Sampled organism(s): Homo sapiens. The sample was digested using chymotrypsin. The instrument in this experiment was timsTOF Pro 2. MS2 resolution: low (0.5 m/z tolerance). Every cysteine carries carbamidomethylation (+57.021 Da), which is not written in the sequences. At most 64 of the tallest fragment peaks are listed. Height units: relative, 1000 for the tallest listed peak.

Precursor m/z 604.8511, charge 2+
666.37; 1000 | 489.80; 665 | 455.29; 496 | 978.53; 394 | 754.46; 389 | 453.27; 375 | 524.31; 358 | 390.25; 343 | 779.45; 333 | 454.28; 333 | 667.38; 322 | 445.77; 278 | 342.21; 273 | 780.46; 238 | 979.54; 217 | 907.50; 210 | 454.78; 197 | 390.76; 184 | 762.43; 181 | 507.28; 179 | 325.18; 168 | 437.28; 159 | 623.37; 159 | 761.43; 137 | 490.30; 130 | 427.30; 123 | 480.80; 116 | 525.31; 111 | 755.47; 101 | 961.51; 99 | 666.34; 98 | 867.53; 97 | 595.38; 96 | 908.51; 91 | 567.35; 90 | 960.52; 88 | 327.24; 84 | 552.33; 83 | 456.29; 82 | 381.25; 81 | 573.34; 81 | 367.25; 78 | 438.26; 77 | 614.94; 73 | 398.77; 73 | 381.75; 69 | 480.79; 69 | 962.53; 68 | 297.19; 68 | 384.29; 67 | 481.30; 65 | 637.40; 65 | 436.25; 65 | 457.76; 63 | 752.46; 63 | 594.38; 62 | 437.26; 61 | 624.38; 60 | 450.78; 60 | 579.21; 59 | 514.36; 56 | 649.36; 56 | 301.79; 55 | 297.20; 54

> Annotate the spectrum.
754.46 -> y7; 867.53 -> y8; 342.21 -> b4; 455.29 -> b5; 552.33 -> b6; 666.37 -> b7; 779.45 -> b8; 907.50 -> b9; 978.53 -> b10; 325.18 -> b4-NH3; 437.28 -> b5-H2O; 649.36 -> b7-NH3; 761.43 -> b8-H2O; 762.43 -> b8-NH3; 960.52 -> b10-H2O; 961.51 -> b10-NH3; 427.30 -> a5; 456.29 -> b5 13C; 667.38 -> b7 13C; 755.47 -> y7 13C; 908.51 -> b9 13C; 962.53 -> b10-NH3 13C; 979.54 -> b10 13C

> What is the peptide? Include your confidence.
QGGVLPNIQAVL (very strong)